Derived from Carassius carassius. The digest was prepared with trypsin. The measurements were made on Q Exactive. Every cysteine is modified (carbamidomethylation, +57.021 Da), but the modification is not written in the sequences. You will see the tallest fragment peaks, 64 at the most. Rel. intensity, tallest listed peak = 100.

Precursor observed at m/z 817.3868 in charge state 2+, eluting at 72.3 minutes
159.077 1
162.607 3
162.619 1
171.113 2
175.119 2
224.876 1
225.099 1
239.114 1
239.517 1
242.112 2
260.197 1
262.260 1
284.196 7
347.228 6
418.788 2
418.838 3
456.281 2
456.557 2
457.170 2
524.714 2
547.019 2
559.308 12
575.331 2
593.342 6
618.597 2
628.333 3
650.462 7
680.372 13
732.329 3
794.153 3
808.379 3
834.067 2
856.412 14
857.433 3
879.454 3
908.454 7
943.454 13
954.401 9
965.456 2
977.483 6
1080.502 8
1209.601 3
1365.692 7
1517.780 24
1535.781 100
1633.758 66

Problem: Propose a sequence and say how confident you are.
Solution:
1. GILATHSPMS(ph)PDSIK, probability 0.99

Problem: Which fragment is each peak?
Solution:
- 260.197: y2
- 347.228: y3
- 559.308: y5
- 954.401: y8
- 732.329: y13++
- 171.113: b2
- 284.196: b3
- 456.281: b5
- 593.342: b6
- 680.372: b7
- 628.333: y6-H3PO4
- 943.454: y9-H3PO4
- 1365.692: y13-H3PO4
- 575.331: b6-H2O
- 977.483: b10-H3PO4
- 808.379: precursor-H2O++
- 1633.758: precursor

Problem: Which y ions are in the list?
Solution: y2, y3, y5, y8 and y13.